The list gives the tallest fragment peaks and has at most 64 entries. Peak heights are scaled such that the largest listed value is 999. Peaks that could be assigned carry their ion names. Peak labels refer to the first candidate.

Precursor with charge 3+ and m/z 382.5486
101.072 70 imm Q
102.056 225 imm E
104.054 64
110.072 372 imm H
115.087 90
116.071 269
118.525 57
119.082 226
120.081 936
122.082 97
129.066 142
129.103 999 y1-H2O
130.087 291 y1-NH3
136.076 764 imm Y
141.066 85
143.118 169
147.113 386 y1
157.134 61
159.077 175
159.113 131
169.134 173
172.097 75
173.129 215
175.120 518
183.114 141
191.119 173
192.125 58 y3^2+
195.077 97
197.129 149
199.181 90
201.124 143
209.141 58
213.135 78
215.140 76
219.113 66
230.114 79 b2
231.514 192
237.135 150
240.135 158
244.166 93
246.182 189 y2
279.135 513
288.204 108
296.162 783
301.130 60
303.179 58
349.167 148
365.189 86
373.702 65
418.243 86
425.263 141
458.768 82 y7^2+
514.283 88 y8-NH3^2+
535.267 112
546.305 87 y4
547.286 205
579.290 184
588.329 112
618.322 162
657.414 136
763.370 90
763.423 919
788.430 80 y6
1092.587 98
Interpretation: TQKELYHVK
Reliability: 99%
Alternative assignments: none close
Modifications: none
Chemical formula: C52H84N14O15
Calculated monoisotopic mass: 1144.6241 Da
Precursor error: -0.1 ppm
Taxon: Mus musculus
Residues whose order the peaks leave open: T1-Q2, E4-L5

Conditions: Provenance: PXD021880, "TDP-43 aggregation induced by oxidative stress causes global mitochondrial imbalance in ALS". Derived from Mus musculus. Digestion: trypsin. Data acquired on Q Exactive HF. Fragments with a clear isotope pattern were recalculated as singly charged ions.